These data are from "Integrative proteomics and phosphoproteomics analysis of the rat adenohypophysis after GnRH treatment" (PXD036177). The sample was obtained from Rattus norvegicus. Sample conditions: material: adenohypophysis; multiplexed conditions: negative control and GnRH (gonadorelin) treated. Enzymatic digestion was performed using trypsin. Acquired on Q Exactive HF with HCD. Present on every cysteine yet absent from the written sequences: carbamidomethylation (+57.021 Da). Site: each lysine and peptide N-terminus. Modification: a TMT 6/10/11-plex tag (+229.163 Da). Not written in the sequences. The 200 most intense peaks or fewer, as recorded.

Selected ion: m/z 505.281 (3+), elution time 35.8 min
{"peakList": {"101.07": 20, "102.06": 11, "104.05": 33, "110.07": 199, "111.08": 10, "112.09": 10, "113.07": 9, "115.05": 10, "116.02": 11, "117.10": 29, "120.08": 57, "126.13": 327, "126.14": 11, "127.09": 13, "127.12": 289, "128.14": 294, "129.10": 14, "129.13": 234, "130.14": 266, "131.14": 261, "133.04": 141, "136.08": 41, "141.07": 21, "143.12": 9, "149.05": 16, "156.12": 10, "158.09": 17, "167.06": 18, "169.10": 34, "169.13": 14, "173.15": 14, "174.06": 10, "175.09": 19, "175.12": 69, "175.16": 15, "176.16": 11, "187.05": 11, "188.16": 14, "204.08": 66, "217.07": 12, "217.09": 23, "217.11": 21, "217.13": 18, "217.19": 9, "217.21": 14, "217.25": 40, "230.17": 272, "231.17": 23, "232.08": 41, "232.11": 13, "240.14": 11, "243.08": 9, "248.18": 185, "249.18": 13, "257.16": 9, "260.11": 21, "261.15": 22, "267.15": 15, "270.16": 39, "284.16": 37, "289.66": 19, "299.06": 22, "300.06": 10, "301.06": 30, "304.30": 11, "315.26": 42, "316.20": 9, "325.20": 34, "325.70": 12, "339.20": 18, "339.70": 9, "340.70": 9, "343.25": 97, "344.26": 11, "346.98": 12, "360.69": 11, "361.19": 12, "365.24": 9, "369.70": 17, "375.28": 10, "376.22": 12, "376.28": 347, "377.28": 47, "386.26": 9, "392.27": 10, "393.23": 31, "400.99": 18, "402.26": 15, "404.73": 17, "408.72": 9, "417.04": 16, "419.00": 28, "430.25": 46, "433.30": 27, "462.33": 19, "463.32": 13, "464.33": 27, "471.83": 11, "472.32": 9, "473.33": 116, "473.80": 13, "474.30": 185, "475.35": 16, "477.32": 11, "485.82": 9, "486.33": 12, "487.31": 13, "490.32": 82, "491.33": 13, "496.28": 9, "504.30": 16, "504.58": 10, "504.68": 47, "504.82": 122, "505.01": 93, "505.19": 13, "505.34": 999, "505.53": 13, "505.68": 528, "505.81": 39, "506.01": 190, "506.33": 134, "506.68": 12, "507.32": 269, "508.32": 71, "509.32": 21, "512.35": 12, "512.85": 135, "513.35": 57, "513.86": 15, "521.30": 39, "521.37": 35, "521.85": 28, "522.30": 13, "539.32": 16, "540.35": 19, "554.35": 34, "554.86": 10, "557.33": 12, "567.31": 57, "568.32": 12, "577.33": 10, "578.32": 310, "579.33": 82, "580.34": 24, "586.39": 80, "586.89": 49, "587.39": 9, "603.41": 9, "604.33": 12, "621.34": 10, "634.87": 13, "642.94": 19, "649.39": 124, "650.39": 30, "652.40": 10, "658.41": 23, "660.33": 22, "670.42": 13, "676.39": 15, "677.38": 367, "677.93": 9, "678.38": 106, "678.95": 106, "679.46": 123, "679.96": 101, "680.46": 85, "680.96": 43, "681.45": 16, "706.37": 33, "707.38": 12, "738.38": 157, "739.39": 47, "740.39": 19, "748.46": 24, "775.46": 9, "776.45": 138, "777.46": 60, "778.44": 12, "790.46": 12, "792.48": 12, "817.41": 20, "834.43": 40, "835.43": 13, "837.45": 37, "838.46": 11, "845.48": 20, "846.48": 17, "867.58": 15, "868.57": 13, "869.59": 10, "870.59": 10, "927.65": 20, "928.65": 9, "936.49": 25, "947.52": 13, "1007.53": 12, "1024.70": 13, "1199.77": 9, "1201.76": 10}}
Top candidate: YQGVVCAMK (confidence 99%)
Mods: only the fixed ones
Molecular formula: C61[13C]8H114N14[15N]2O17S2
Monoisotopic mass: 1512.8198 Da
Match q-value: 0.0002
Fragment ions: b4 677.38, y1 376.28, reporter ion 126.13, b3 578.32, reporter ion 128.14, reporter ion 127.12, cleaved tag 230.17, y2 507.32, reporter ion 130.14, reporter ion 131.14, reporter ion 129.13, y4 738.38, imm(C(cam)) 133.04, b5 776.45, a4 649.39, y2 M+1 508.32, b5 M+1 777.46, y1 M+1 377.28, y4 M+1 739.39, imm(Y) 136.08, b2 521.30, y5 837.45, imm(M) 104.05, b1 393.23, a4 M+1 650.39, b6 936.49, cleaved tag M+1 231.17, y2 M+2 509.32, imm(Q) 101.07, y4 M+2 740.39, y4²⁺ 369.70, b2 M+1 522.30, b7 1007.53, y4-NH3²⁺ 361.19, y5 M+1 838.46, a1 365.24